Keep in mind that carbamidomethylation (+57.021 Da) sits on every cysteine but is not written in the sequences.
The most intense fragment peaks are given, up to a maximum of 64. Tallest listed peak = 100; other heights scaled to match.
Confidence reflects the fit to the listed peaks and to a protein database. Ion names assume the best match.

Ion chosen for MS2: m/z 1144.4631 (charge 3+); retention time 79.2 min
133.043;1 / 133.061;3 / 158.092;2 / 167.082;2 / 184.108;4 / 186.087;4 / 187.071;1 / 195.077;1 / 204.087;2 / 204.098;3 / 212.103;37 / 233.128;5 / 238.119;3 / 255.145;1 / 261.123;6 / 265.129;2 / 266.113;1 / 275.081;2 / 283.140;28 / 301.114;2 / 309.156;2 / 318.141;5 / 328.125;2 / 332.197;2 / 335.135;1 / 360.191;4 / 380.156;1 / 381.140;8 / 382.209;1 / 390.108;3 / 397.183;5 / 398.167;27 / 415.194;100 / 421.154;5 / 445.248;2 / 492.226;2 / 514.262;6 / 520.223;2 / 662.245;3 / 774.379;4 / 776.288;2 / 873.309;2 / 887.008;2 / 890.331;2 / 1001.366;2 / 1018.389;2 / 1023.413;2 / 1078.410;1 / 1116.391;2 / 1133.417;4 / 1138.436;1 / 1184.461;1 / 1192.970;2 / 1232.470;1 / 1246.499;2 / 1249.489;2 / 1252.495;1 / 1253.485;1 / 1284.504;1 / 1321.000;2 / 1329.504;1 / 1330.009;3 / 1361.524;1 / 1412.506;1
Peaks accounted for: 133.043 is imm. C(cam), 133.061 is y1, 184.108 is internal PN-CO, 186.087 is y2-H2O, 187.071 is y2-NH3, 204.098 is y2, 212.103 is internal PN, 233.128 is internal PY-CO, 261.123 is internal PY, 275.081 is internal NC, 283.140 is internal PNA, 301.114 is y3-NH3, 318.141 is y3, 360.191 is internal PYV, 382.209 is internal VPNA, 390.108 is internal CDN, 397.183 is y4-H2O, 398.167 is y4-NH3, 415.194 is y4, 421.154 is internal CPY, 514.262 is y5, 520.223 is internal CPYV, 662.245 is b6, 774.379 is y7, 776.288 is b7, 873.309 is b8-NH3, 890.331 is b8, 1001.366 is b9-NH3, 1018.389 is b9, 1078.410 is b19^2, 1116.391 is b10-NH3, 1133.417 is b10, 1246.499 is b11, 1249.489 is b22^2, 1321.000 is b23-NH3^2, 1329.504 is b23^2, 1330.009 is b23^2 M+1, 1361.524 is b12
Proposed peptide: IGDTCDNNQDIDEDGHQNNLDNCPYVPNAN (99%)
Matched intensity: 85% | Cleavages seen: 15 of 29 | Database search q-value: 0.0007 | Species: Homo sapiens | Termini: one end was not made by the enzyme | Order not shown by the fragments: I1-D6, E13-N19, L20-N22, P24-Y25

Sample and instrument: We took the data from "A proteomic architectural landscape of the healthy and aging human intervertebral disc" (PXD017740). The sample comes from Homo sapiens. Sample conditions: material: intervertebral disc; extract: 4M guanidine hydrochloride extract, tryptic peptides; fraction: high pH reversed-phase fraction 2. Protease used: trypsin. Measured on Orbitrap Fusion Lumos (HCD).